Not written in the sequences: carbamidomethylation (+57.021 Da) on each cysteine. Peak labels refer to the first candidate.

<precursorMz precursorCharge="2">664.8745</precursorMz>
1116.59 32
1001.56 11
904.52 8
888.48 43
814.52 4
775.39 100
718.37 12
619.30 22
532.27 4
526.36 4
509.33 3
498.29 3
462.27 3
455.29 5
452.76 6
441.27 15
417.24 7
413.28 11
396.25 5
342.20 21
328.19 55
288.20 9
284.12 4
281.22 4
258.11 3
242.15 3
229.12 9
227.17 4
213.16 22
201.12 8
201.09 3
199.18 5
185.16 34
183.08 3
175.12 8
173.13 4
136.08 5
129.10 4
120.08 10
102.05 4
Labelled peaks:
ion	m/z
imm E	102.05
y1	175.12
a2	185.16
internal LL-CO	199.18
internal LD-CO	201.12
b2	213.16
internal LL	227.17
internal LD	229.12
y2	288.20
b3	328.19
internal LDL	342.20
a4	413.28
y3	417.24
b4	441.27
internal LDLL	455.29
y4	532.27
y5	619.30
y6	718.37
y7	775.39
y8	888.48
y9	1001.56
y10	1116.59
Possible peptides:
* VLDLLGVSDELR (confidence 99%)
PTMs: none
Elemental formula: C58H101N15O20
Precursor error: -0.2 ppm
Bonds covered: 10 of 11
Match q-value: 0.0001
From protein: FAD-binding domain-containing protein (AXG93_3105s1100, A0A176WKP4)
Residues: 154-165
Taxon: Marchantia polymorpha
Neutral mass: 1327.734 Da
Order taken from the database: V1-L2

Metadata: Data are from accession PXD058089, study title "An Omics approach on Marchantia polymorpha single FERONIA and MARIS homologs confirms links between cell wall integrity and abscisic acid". In terms of species, the sample is from Marchantia polymorpha. The protein sample was treated with trypsin for digestion. MS/MS on Q Exactive Plus, fragmentation by HCD.